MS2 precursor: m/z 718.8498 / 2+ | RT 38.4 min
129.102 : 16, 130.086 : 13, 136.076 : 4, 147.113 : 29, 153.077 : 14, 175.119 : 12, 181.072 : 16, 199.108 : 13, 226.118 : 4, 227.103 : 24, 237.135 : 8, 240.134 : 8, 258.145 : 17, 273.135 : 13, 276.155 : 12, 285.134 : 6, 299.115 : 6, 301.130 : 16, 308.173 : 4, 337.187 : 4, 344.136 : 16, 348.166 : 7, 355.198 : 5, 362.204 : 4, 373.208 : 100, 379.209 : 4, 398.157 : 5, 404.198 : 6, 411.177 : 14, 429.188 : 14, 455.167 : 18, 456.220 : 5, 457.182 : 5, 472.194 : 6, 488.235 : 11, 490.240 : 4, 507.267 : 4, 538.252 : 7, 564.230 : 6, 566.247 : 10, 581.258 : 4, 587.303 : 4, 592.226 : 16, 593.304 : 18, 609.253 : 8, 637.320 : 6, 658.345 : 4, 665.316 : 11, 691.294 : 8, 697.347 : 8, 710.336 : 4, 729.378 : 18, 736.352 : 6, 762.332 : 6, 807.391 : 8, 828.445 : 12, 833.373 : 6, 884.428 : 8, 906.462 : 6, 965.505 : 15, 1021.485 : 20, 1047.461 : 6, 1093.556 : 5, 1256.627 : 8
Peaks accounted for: y1-H2O = 129.102, y1-NH3 = 130.086, immonium Y = 136.076, y1 = 147.113, a1 = 153.077, b1 = 181.072, int. PE-CO = 199.108, int. PE = 227.103, int. HV = 237.135, y2-H2O = 258.145, y2 = 276.155, int. HVA = 308.173, b2 = 344.136, y3-H2O = 355.198, y3 = 373.208, int. HVAA = 379.209, int. YQH = 429.188, b3-NH3 = 455.167, b3 = 472.194, y4 = 488.235, a4 = 581.258, y5 = 587.303, b4-NH3 = 592.226, b4 = 609.253, y6 = 658.345, b5-NH3 = 691.294, precursor-NH3 2+ = 710.336, y7 = 729.378, b6-NH3 = 762.332, y8 = 828.445, b7-NH3 = 833.373, y9 = 965.505, b9-NH3 = 1047.461, y10 = 1093.556, y11 = 1256.627
Candidates, best first:
#1 [Carbamyl]-HYQHVAAVDPEK [confident]
Modified residues: carbamylation on the N-terminus
Chemical formula: C63H93N19O20
Theoretical neutral mass: 1435.6844 Da
Mass error: +0.4 ppm
Matched intensity: 67%
Bonds covered: 11 of 11
Species: Homo sapiens
Observed mass: 1435.685 Da
Order not fixed by the main ion series: none

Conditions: The sample derives from Homo sapiens. Recorded for this sample: clinical group: histologically normal; time: fetal; material: brain; extract: basic reversed-phase peptide fractionation; method: basic reversed-phase fractionation, LTQ Orbitrap Elite; fraction: 10. Proteins were cut into peptides with trypsin. Fragmentation: HCD.